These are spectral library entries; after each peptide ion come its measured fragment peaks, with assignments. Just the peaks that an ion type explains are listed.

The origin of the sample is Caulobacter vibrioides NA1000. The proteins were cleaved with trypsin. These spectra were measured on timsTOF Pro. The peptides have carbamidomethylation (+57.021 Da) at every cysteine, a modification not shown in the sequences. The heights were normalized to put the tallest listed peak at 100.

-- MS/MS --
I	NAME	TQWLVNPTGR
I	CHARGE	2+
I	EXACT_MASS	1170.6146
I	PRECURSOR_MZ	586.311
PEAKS
202.117 5% = a2
230.112 7% = b2
413.218 4% = y4-NH3
416.192 32% = b3
430.237 30% = y4
527.249 5% = y5-NH3
527.278 6% = y9-NH3²⁺
529.272 18% = b4
535.792 4% = y9²⁺
544.282 39% = y5
577.794 4% = prec-NH3²⁺
611.328 4% = b5-NH3
628.345 5% = b5
643.354 52% = y6
756.435 46% = y7
942.514 100% = y8
Probability correct: 99%

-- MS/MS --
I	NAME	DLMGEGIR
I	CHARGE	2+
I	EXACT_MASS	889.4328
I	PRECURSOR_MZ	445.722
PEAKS
318.110 1% = int. MGE
328.196 1% = y3-NH3
345.222 17% = y3
375.134 3% = int. MGEG
456.255 2% = y4-H2O
474.269 8% = y4
514.259 6% = y5-NH3
531.288 100% = y5
644.321 1% = y6-H2O
645.300 2% = y6-NH3
662.327 91% = y6
Probability correct: 99%